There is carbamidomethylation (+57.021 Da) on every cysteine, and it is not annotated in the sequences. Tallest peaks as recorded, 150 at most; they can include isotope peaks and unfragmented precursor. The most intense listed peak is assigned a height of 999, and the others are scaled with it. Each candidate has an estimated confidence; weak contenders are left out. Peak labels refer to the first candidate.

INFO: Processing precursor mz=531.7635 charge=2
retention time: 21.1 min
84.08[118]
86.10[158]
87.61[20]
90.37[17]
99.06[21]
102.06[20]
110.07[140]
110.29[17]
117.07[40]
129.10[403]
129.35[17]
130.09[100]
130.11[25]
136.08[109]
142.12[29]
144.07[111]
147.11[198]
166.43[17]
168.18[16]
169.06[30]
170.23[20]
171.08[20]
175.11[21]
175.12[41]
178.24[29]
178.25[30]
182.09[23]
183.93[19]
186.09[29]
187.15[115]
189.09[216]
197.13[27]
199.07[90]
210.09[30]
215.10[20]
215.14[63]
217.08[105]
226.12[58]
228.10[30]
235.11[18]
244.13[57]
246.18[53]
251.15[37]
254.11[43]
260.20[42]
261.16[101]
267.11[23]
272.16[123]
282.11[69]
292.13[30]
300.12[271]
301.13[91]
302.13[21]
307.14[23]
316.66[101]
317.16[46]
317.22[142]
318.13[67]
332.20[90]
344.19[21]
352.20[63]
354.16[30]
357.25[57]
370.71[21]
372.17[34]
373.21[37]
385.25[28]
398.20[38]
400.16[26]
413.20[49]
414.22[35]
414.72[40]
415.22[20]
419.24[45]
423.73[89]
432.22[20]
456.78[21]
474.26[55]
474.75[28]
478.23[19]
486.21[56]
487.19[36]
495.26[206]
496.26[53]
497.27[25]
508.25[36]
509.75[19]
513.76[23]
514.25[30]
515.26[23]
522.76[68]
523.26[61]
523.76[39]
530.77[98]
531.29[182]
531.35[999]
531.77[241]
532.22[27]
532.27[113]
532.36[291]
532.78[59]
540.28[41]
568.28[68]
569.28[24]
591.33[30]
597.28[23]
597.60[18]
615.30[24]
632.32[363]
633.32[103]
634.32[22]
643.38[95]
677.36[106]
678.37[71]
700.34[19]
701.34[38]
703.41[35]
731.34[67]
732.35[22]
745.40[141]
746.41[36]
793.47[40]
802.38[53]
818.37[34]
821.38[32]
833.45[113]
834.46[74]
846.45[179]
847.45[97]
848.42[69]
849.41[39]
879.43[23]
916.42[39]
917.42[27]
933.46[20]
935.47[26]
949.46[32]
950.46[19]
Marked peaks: 147.11 y(1) +K | 261.16 y(2) +N | 332.20 y(3) +A | 495.26 y(4) +Y | 632.32 y(5) +H | 316.66 y(5)^2+ | 745.40 y(6) +I | 373.21 y(6)^2+ | 846.45 y(7) +T | 423.73 y(7)^2+ | 474.26 y(8)^2+ +T | 217.08 b(2) +DT | 318.13 b(3) +T | 568.28 b(5) +IH | 731.34 b(6) +Y | 802.38 b(7) +A | 916.42 b(8) +N | 129.10 y(1)-H2O | 130.09 y(1)-NH3 | 244.13 y(2)-NH3 | 478.23 y(4)-NH3 | 414.72 y(7)-H2O^2+ | 199.07 b(2)-H2O | 300.12 b(3)-H2O | 413.20 b(4)-H2O | 189.09 a(2) | 540.28 a(5) | 522.76 precursor-H2O^2+ | 523.26 precursor-NH3^2+ | 531.77 precursor^2+ | 186.09 AN internal | 187.15 TI-CO internal | 197.13 TI-H2O internal | 215.14 TI internal | 235.11 YA internal | 251.15 IH internal | 301.13 HY internal | 352.20 TIH internal | 372.17 HYA internal | 414.22 IHY internal | 486.21 HYAN internal | 515.26 TIHY internal | 84.08 Imm-K-NH3 | 86.10 Imm-L/I | 110.07 Imm-H | 136.08 Imm-Y | 130.11 y(1)-H2O isotope | 302.13 HY internal isotope | 317.16 y(5)^2+ isotope | 415.22 IHY internal isotope | 496.26 y(4) isotope | 532.27 precursor^2+ isotope | 532.78 precursor^2+ 2nd isotope | 569.28 b(5) isotope | 633.32 y(5) isotope | 634.32 y(5) 2nd isotope | 732.35 b(6) isotope | 746.41 y(6) isotope | 847.45 y(7) isotope | 917.42 b(8) isotope
Peptide call: DTTIHYANK, 0.99
PTMs: none
Formula: C46H71N13O16
Matched intensity: 55%
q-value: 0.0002
Precursor neutral mass: 1061.512 Da

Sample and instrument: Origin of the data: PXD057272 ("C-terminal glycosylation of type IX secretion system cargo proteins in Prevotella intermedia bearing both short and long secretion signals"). The material is from Prevotella intermedia ATCC 25611 = DSM 20706. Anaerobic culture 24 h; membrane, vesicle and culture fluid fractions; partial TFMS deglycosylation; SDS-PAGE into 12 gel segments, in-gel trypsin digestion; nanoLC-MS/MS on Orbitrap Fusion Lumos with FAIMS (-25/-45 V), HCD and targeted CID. For digestion, trypsin was used. Spectra from Orbitrap Fusion Lumos, fragmentation method HCD.